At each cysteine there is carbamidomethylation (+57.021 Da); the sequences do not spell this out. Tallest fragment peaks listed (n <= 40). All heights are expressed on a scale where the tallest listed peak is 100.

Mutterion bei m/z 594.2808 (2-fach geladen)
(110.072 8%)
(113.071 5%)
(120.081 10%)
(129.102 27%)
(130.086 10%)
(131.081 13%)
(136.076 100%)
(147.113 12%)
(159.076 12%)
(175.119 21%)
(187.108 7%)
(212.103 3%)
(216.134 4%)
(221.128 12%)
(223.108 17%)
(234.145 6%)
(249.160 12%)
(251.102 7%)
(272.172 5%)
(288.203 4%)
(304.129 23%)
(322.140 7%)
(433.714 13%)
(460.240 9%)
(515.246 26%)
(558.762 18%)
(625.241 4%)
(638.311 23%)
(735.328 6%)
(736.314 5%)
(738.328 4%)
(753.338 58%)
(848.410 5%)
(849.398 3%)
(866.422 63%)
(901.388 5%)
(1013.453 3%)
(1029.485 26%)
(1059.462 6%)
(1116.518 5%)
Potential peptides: not identified

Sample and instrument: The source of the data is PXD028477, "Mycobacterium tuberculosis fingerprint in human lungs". Organisms in this study: Homo sapiens and Mycobacterium tuberculosis H37Rv. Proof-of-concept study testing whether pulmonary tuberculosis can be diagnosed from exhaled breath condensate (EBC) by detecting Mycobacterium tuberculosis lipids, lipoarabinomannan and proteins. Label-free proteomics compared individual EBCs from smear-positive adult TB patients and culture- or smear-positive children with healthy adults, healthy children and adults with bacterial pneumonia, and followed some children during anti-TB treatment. Sample details: material: exhaled breath condensate; extract: total protein, trypsin digest. Proteolysis: trypsin. Acquisition instrument: Q Exactive HF-X.